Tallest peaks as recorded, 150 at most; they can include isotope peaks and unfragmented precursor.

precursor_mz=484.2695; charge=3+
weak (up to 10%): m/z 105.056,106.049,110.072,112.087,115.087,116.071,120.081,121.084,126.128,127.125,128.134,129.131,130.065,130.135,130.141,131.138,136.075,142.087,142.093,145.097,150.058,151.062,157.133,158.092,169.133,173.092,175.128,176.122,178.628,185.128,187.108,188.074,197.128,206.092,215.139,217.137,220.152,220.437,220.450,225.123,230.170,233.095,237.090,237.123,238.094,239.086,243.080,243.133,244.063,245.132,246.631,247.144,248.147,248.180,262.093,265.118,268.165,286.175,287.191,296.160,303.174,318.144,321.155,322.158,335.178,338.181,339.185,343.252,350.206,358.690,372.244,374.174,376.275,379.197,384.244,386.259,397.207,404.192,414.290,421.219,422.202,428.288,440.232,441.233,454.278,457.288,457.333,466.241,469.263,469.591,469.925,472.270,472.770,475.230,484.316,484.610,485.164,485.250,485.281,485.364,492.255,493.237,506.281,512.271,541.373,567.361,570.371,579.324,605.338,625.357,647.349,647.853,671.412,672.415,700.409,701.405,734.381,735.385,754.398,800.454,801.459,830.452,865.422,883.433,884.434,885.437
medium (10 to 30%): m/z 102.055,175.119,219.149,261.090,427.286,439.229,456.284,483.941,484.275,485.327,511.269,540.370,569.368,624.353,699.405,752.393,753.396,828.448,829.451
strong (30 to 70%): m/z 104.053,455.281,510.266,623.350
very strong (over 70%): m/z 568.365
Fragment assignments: 175.119 = y1 +R, 338.181 = y2 +Y, 439.229 = y3 +T, 510.266 = y4 +A, 623.350 = y5 +L, 752.393 = y6 +E, 883.433 = y7 +M, 287.191 = b1 +(+229.16)-G, 384.244 = b2 +P, 455.281 = b3 +A, 568.365 = b4 +L, 699.405 = b5 +M, 828.448 = b6 +E, 158.092 = y1-NH3, 321.155 = y2-NH3, 421.219 = y3-H2O, 422.202 = y3-NH3, 492.255 = y4-H2O, 493.237 = y4-NH3, 246.631 = y4-H2O 2+, 605.338 = y5-H2O, 303.174 = y5-H2O 2+, 734.381 = y6-H2O, 865.422 = y7-H2O, 427.286 = a3, 540.370 = a4, 671.412 = a5, 800.454 = a6, 145.097 = int(AT-CO), 157.133 = int(AL-CO), 173.092 = int(AT), 185.128 = int(AL), 215.139 = int(EL-CO), 217.137 = int(LM-CO), 225.123 = int(EL-H2O), 233.095 = int(ME-CO), 237.123 = int(TY-CO), 243.080 = int(ME-H2O), 243.133 = int(EL), 245.132 = int(LM), 261.090 = int(ME), 265.118 = int(TY), 268.165 = int(LAT-H2O), 286.175 = int(LAT), 374.174 = int(LME), 102.055 = E immonium, 104.053 = M immonium, 112.087 = R-NH3 immonium, 136.075 = Y immonium, 230.170 = cleaved tag, 126.128 = reporter ion, 127.125 = reporter ion, 128.134 = reporter ion, 129.131 = reporter ion, 130.135 = reporter ion, 130.141 = reporter ion, 131.138 = reporter ion, 105.056 = M immonium isotope, 176.122 = y1 isotope, 262.093 = int(ME) isotope, 322.158 = y2-NH3 isotope, 339.185 = y2 isotope, 428.288 = a3 isotope, 440.232 = y3 isotope, 441.233 = y3 2nd isotope, 456.284 = b3 isotope, 457.288 = b3 2nd isotope, 511.269 = y4 isotope, 512.271 = y4 2nd isotope, 541.373 = a4 isotope, 569.368 = b4 isotope, 570.371 = b4 2nd isotope, 624.353 = y5 isotope, 625.357 = y5 2nd isotope, 672.415 = a5 isotope, 700.409 = b5 isotope, 701.405 = b5 2nd isotope, 735.385 = y6-H2O isotope, 753.396 = y6 isotope, 754.398 = y6 2nd isotope, 801.459 = a6 isotope, 829.451 = b6 isotope, 830.452 = b6 2nd isotope, 884.434 = y7 isotope, 885.437 = y7 2nd isotope
ID: (+229.16)-GPALMELATYR - 99%
Calculated mass: 1449.7853 Da; Bond coverage: 10 of 10; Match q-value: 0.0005; Neutral mass: 1449.787 Da; Order not fixed by the main ion series: none

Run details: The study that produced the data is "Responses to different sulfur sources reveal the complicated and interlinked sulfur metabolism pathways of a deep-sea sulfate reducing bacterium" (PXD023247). Sample source (organism): Oceanidesulfovibrio marinus. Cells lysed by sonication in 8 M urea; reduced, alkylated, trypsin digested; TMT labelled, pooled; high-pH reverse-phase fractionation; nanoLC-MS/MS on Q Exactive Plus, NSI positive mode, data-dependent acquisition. The sample: run type: fraction series; strain: CS1; material: cells. The proteins underwent trypsin digestion. Note that the data were acquired on Q Exactive Plus with HCD fragmentation.